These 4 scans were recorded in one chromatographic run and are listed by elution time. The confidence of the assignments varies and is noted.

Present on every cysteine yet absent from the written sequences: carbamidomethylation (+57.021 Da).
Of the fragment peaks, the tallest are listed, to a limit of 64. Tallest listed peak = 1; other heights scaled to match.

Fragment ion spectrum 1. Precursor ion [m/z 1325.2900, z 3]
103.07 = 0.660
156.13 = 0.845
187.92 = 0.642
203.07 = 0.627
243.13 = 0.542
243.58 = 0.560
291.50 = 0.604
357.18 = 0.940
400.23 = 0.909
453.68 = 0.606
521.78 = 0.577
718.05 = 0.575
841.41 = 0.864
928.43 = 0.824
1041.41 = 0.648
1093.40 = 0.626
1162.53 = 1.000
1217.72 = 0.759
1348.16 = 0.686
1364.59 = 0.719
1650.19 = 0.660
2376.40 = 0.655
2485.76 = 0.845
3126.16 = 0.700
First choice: IENVATSIFVTHQEPTPEGDGSWISDSFSPESQPGAR selected as M+1
Certainty: 0.55
Matched peaks: 400.23: y4; 841.41: y8; 928.43: y9; 1162.53: y11; 1364.59: y13; 243.13: b2; 357.18: b3

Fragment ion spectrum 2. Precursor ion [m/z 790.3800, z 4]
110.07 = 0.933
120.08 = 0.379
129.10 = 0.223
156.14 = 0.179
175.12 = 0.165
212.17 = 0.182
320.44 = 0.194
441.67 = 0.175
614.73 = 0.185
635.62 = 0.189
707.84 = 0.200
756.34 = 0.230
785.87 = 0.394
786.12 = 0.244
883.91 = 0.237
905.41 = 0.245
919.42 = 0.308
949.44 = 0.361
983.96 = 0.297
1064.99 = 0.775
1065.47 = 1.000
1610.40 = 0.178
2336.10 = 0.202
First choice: QALHSLELHYQAFLRDSQDAGGFGPEDR selected as M+1
Certainty: 0.35
Alternative assignments: QALHSLELHYQ[Deamidated]AFLRDSQDAGGFGPEDR (0.15); Q[Deamidated]ALHSLELHYQAFLRDSQDAGGFGPEDR (0.05)
Matched peaks (top candidate): 175.12: y1; 905.41: y9; 883.91: y16 2+; 919.42: y17 2+; 1064.99: y19 2+; 785.87: parent-NH3 4+; 110.07: Imm-H; 120.08: Imm-F; 786.12: parent-NH3 4+ isotope

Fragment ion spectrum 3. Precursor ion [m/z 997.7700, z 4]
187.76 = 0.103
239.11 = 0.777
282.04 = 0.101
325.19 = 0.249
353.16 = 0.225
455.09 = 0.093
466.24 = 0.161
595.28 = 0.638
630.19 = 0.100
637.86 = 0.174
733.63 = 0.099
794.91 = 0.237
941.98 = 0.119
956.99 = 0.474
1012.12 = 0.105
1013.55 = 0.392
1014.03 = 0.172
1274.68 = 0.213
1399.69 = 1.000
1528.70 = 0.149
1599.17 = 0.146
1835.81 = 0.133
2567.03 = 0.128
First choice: IYDPNKNRYEVPVPLNIPSMPSSTPEGQLYDVLIK selected as M+1
Certainty: 0.60
Matched peaks: 1274.68: y11; 637.86: y11 2+; 794.91: b13 2+; 956.99: b16 2+; 1013.55: b17 2+; 325.19: int. PLN

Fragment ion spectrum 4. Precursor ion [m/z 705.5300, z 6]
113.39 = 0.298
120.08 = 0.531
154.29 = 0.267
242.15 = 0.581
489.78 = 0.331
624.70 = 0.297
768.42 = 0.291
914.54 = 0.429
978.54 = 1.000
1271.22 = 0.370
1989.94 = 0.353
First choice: AGLVSPELHEQLLVAEQAVTGHHDPFSGSQIPLFQAM[Oxidation]KK selected as M+2
Certainty: 0.25
Alternative assignments: AGLVSPELHEQLLVAEQ[Deamidated]AVTGHHDPFSGSQIPLFQAM[Oxidation]KK selected as M+1 (0.10); AGLVSPELHEQLLVAEQAVTGHHDPFSGSQ[Deamidated]IPLFQAM[Oxidation]KK selected as M+1 (0.10); AGLVSPELHEQ[Deamidated]LLVAEQAVTGHHDPFSGSQIPLFQAM[Oxidation]KK selected as M+1 (0.10)
The 1 Da shift has two readings: isotope or deamidation.
Matched peaks (top candidate): 768.42: y6; 978.54: y8; 489.78: y8 2+; 242.15: b3; 120.08: Imm-F

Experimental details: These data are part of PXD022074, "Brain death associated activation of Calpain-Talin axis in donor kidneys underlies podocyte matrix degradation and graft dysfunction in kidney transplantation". Sample origin: Homo sapiens. The sample: run type: fraction series; material: kidney cortex biopsy, pooled; fraction: gel slice 03. Proteins were proteolysed with trypsin. Run on Q Exactive HF.